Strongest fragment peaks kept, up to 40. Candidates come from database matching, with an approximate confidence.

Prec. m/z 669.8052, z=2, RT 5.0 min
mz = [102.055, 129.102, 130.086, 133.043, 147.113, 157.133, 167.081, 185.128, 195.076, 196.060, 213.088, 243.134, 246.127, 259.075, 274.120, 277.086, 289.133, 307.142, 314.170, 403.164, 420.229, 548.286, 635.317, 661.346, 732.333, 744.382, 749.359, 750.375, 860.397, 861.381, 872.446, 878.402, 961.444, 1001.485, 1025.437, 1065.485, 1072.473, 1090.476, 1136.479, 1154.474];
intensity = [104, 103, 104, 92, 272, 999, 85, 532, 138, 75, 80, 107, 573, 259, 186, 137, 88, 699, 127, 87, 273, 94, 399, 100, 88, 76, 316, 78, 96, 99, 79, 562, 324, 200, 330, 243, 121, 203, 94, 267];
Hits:
1. C[Carbamidomethyl]LEQM[Oxidation]SQEGLK (strong)
Monoisotopic mass: 1337.5955 Da
Error: +0.2 ppm
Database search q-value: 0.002
Neutral mass: 1337.596 Da
Order not fixed by the main ion series: C1-L2, Q4-M5, S6-L10
Assigned peaks: 102.06 immonium E, 129.10 y1-H2O, 130.09 y1-NH3, 133.04 a1, 147.11 y1, 246.13 a2, 274.12 b2, 403.16 b3, 661.35 y6, 744.38 y7-CH4SO, 872.45 y8-CH4SO, 1001.49 y9-CH4SO, 1065.49 y9

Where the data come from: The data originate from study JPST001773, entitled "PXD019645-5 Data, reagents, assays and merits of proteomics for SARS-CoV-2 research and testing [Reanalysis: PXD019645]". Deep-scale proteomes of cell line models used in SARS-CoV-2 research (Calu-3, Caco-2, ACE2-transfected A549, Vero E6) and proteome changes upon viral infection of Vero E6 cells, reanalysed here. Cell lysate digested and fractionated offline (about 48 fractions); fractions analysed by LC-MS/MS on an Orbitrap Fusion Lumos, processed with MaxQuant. Cleaved with trypsin. These spectra were measured on Orbitrap Fusion Lumos.